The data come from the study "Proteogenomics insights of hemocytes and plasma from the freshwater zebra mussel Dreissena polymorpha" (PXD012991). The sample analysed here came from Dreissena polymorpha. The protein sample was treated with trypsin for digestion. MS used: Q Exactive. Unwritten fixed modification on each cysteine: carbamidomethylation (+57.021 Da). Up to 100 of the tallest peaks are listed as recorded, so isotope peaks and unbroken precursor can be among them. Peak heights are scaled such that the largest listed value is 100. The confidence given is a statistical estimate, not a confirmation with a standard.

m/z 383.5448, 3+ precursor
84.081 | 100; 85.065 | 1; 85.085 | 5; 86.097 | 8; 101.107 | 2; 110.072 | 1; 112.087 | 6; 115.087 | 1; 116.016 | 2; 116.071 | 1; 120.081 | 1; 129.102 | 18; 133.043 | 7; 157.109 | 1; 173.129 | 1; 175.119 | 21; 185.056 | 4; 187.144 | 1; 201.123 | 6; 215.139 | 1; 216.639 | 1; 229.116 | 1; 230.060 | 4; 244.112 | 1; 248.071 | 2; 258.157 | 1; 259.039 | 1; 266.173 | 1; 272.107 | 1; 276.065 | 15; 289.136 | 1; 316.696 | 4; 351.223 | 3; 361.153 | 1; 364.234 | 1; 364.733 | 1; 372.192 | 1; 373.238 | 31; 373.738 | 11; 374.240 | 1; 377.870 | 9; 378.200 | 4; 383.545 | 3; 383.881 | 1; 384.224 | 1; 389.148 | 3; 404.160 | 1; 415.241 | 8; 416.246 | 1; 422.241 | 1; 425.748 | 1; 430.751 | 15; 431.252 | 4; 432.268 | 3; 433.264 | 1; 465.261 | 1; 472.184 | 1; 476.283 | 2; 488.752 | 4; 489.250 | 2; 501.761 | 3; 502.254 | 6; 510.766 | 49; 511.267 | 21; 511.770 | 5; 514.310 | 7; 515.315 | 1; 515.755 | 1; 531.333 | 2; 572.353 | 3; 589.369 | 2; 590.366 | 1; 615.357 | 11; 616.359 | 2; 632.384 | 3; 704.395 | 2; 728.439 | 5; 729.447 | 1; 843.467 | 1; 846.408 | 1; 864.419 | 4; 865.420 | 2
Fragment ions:
* 175.119 = y1+
* 432.268 = y3+
* 216.639 = y3++
* 531.333 = y4+
* 266.173 = y4++
* 632.384 = y5+
* 316.696 = y5++
* 373.238 = y6++
* 430.751 = y7++
* 510.766 = y8++
* 289.136 = b2+
* 404.160 = b3+
* 157.109 = y1-H2O+
* 415.241 = y3-NH3+
* 514.310 = y4-NH3+
* 615.357 = y5-NH3+
* 728.439 = y6-NH3+
* 364.234 = y6-H2O++
* 843.467 = y7-NH3+
* 422.241 = y7-NH3++
* 501.761 = y8-H2O++
* 502.254 = y8-NH3++
* 272.107 = b2-NH3+
* 101.107 = a1+
* 377.870 = prec-NH3+++
* 383.545 = prec+++
* 173.129 = TV-CO internal
* 187.144 = LT-CO internal
* 201.123 = TV internal
* 215.139 = LT internal
* 229.116 = DL internal
* 248.071 = CD-CO internal
* 258.157 = TR internal
* 276.065 = CD internal
* 389.148 = CDL internal
* 84.081 = imm. K-NH3
* 86.097 = imm. L/I
* 112.087 = imm. R-NH3
* 133.043 = imm. C(cam)
* 85.085 = imm. K-NH3 13C
* 364.733 = y6-H2O++ 13C
* 373.738 = y6++ 13C
* 374.240 = y6++ 13C2
* 378.200 = prec-NH3+++ 13C
* 383.881 = prec+++ 13C
* 416.246 = y3-NH3+ 13C
* 431.252 = y7++ 13C
* 511.267 = y8++ 13C
* 511.770 = y8++ 13C2
* 515.315 = y4-NH3+ 13C
* 616.359 = y5-NH3+ 13C
* 729.447 = y6-NH3+ 13C
Sequence: KCDLTVTRR
Posterior probability: 99%
Modified residues: only the fixed ones; Formula: C46H85N17O15S; Calculated monoisotopic mass: 1147.6132 Da; Precursor error: -0.5 ppm; Explained intensity: 86%; Backbone bonds with an ion: 7 of 8; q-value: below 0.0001; Precursor neutral mass: 1147.613 Da